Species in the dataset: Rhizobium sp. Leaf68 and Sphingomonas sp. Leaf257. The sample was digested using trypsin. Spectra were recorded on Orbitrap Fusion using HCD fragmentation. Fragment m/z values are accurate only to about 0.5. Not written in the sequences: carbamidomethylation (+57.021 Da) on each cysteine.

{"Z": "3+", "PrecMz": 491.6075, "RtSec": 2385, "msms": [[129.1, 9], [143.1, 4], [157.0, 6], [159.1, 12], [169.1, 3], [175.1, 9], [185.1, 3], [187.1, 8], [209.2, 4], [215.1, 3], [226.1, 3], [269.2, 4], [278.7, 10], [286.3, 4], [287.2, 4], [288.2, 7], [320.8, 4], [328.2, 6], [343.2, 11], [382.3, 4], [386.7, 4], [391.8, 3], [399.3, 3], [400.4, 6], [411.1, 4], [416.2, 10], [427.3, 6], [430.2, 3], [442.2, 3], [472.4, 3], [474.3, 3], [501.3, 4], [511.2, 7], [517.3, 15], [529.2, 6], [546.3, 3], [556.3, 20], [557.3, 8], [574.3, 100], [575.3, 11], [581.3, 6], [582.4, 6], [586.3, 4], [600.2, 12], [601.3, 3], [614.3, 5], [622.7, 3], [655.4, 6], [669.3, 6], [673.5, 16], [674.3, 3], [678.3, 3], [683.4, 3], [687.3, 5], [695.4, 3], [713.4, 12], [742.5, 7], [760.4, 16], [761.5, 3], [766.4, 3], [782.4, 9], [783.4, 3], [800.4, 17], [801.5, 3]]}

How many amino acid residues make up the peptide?
Length: 14 residues.

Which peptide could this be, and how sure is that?
1) VGDKEALSVGTQIR	confident

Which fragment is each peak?
129.1 a2; 175.1 y1; 288.2 y2; 399.3 y3-NH3; 416.2 y3; 511.2 b5-H2O; 517.3 y4; 556.3 y5-H2O; 574.3 y5; 575.3 y5 M+1; 600.2 b6; 655.4 y6-H2O; 673.5 y6; 674.3 y6 M+1; 687.3 y13 2+; 695.4 b7-H2O; 713.4 b7; 760.4 y7; 761.5 y7 M+1; 782.4 b8-H2O; 800.4 b8; 801.5 b8 M+1